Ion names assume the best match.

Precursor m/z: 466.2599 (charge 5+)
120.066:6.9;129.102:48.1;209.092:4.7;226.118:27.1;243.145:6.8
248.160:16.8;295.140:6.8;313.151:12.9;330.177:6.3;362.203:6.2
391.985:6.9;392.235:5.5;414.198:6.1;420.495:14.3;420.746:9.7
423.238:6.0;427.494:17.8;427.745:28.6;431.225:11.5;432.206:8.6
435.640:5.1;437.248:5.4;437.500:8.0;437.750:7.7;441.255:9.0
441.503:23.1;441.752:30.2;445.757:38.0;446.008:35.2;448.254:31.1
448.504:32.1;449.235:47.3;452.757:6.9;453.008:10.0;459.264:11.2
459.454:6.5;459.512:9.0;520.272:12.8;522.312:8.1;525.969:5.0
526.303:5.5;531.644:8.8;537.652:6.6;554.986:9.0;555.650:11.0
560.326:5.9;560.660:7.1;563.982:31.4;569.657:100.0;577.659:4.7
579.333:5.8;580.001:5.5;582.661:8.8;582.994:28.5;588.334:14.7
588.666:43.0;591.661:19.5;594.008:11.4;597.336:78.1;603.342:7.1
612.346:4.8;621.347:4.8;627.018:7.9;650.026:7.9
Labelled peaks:
120.066	y_1
248.160	y_2
362.203	y_3
449.235	y_4
520.272	y_5
531.644	b_12³⁺
569.657	b_13³⁺
603.342	b_14³⁺
627.018	b_15³⁺
431.225	y_4-H2O
432.206	y_4-NH3
330.177	int(SNK)
Suggested sequence: VQRLTYRRRLSYNTASNKT
Assignment confidence: 0.90
Backbone bonds with an ion: 7 of 18 | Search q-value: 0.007 | Source protein: Large ribosomal subunit protein eL34 (RPL34, P49207) | Residues: 2-20 | Organism: Homo sapiens | Precursor neutral mass: 2326.263 Da | Order taken from the database: V1-Y12

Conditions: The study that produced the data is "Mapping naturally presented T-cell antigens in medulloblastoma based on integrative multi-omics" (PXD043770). Taxon: Homo sapiens. Sample conditions: material: brain tumor tissue; clinical group: medulloblastoma; extract: HLA class II immunoprecipitation (Tü39 and L243). Enzyme: none (no digestion step). Fragmentation: HCD; instrument: Orbitrap Fusion Lumos.